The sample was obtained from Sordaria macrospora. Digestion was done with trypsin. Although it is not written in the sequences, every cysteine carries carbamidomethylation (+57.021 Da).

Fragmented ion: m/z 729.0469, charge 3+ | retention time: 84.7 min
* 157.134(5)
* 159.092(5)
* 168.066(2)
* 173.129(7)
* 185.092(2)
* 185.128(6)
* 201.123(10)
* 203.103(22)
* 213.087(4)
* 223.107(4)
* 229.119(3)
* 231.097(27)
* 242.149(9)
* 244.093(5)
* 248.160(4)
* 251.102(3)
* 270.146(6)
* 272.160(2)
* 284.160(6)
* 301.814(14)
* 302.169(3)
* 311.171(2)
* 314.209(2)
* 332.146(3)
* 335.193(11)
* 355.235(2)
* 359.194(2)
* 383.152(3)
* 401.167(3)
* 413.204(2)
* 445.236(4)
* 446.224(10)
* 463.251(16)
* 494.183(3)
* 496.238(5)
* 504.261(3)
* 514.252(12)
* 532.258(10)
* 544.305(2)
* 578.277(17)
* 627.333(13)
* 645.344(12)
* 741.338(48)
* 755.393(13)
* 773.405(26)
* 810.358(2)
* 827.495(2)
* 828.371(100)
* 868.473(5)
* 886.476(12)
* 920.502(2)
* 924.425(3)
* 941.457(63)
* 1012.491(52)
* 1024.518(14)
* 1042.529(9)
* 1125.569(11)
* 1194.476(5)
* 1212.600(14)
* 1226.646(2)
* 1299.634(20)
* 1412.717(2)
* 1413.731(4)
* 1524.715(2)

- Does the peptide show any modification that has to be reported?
  No modifications to list.

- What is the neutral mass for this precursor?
  (m/z − 1.00728) × 3 = 2184.119 Da.

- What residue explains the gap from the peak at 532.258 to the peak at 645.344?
  The gap is 113.086, which matches leucine or isoleucine (L/I), residue mass 113.084.

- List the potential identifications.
  TETSLLQISSLALSYDQSTK
Posterior probability: 99%

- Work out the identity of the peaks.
  LA-CO internal	157.134
y3-H2O²⁺	159.092
SL-CO internal	173.129
LA internal	185.128
SL internal	201.123
a2	203.103
b2-H2O	213.087
SY-CO internal	223.107
b2	231.097
LQ internal	242.149
DQ internal	244.093
y2	248.160
SY internal	251.102
SLA internal	272.160
TSL-H2O internal	284.160
TSL internal	302.169
SLL internal	314.209
b3	332.146
y3	335.193
LLQ internal	355.235
SSLA internal	359.194
b4-H2O	401.167
y4-H2O	445.236
y4-NH3	446.224
y4	463.251
SYDQ internal	494.183
a5	504.261
b5-H2O	514.252
b5	532.258
y5	578.277
b6-H2O	627.333
b6	645.344
y6	741.338
b7-H2O	755.393
b7	773.405
y7-H2O	810.358
y7	828.371
b8-H2O	868.473
b8	886.476
y8-NH3	924.425
y8	941.457
y9	1012.491
y19²⁺	1042.529
y10	1125.569
y11	1212.600
b12-H2O	1226.646
y12	1299.634
y13	1412.717
y13+i	1413.731

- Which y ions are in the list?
  y2, y3, y4, y5, y6, y7, y8, y9, y10, y11, y12, y13 and y19.

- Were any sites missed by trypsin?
  None were missed.

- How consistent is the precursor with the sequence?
  Compared with the calculated m/z (729.0460), the error amounts to +1.2 ppm.